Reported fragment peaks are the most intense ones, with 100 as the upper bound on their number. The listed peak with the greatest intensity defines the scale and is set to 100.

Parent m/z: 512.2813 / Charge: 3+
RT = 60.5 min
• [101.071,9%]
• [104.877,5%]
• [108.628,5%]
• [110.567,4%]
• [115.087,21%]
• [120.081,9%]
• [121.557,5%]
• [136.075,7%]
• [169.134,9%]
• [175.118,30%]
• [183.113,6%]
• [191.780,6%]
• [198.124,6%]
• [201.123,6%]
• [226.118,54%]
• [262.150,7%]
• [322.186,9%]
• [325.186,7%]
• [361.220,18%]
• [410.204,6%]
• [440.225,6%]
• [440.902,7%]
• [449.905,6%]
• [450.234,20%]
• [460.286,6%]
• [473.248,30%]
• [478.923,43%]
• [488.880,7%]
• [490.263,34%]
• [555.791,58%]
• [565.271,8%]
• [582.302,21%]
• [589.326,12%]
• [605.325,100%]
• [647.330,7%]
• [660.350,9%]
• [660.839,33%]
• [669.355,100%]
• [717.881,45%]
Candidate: [Carbamyl]-GPKVERDQAAKHR (highly likely)
Formula: C63H107N25O20; Mass error: +6.3 ppm; Source protein: Coagulation factor V (F5, P12259); Location: 867-879
Fragment ions: Q immonium at 101.071 | y1 at 175.118 | y9 2+ at 555.791 | y10 2+ at 605.325

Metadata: The sample originates from Homo sapiens. Recorded for this sample: material: cerebrospinal fluid; method: label-free nanoLC-MS/MS, Q Exactive DDA Top12. The spectra were recorded with HCD fragmentation.